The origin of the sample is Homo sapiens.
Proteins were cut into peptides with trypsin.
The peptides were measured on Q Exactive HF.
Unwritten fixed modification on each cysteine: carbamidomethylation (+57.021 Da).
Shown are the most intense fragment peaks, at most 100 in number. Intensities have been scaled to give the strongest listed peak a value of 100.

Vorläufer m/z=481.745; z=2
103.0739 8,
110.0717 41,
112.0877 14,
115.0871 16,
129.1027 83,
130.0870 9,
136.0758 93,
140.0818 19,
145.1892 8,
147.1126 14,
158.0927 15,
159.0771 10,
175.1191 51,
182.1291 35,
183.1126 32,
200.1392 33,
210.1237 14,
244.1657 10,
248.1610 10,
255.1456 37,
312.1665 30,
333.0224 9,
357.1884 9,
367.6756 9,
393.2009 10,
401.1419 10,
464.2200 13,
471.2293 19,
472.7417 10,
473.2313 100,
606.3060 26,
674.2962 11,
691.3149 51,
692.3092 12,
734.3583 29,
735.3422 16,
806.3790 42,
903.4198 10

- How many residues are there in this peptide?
  Length: 8 residues.

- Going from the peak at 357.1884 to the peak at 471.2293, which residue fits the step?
  Delta = 114.0409; match: asparagine (N) (residue mass 114.0429).

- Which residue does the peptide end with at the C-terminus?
  The residue is arginine (R).

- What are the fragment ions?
  175.1191: y1+ +R
735.3422: y6+
806.3790: y7+ +A
357.1884: b3+ +RAE
471.2293: b4+ +N
691.3149: b6+ +YG
158.0927: y1-NH3+
255.1456: y2-NH3+
312.1665: y3-NH3+
674.2962: b6-NH3+
472.7417: precursor-H2O++
473.2313: precursor-NH3++
112.0877: R-NH3 immonium
136.0758: Y immonium

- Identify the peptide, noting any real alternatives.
  RAENYGPR
P(correct): 99%
Lower-ranked matches: n/a

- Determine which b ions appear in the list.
  b3, b4 and b6.

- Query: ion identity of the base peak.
  m/z 473.2313: precursor-NH3++, the whole peptide after loss of ammonia.

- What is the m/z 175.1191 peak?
  Assignment for m/z 175.1191: y1+, i.e. the last residue (R), charge 1+.

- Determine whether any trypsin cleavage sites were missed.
  Missed after R1; count 1.